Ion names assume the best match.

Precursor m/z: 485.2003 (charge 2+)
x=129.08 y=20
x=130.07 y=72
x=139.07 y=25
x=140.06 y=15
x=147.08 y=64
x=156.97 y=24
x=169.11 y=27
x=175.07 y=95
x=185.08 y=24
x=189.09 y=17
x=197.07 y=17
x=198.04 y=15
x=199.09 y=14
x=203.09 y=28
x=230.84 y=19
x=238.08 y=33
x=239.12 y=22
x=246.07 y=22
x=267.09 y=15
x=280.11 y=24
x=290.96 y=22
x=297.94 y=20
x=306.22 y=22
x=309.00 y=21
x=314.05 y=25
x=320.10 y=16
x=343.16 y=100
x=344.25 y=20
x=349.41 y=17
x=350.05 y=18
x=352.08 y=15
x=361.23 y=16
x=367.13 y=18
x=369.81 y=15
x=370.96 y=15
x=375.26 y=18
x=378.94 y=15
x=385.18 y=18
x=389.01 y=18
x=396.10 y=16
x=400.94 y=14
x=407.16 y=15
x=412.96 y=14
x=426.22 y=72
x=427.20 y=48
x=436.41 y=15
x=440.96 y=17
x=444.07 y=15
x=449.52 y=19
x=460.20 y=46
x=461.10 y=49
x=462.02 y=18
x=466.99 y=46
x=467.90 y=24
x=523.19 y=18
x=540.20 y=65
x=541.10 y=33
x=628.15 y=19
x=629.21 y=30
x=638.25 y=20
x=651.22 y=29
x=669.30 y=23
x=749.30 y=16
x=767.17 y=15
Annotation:
y1 +K 147.08
y2 +V 246.07
y3 +P 343.16
y5 +NT[Phospho] 638.25
y6 +E 767.17
b2 +DS 203.09
y1-H2O 129.08
y4-H3PO4 426.22
y5-H3PO4 540.20
y6-H3PO4 669.30
b2-H2O 185.08
b3-H2O 314.05
a2 175.07
parent-H3PO4 2+ 436.41
Putative peptide: DSENT[Phospho]PVK
Posterior probability: 0.99
Other possibilities: none close
Modified residues: phosphorylation on T5; Chemical formula: C36H61N10O19P; Protein match: SWI/SNF complex subunit SMARCC1 (Smarcc1, P97496); Taxon: Mus musculus; Precursor neutral mass: 968.386 Da; Residues whose order the peaks leave open: D1-S2, N4-T5

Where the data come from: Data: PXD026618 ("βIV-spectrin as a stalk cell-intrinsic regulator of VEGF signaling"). The sample originates from Mus musculus. Data were collected on Orbitrap Fusion Lumos. Expect fragment mass errors of up to 0.5 m/z.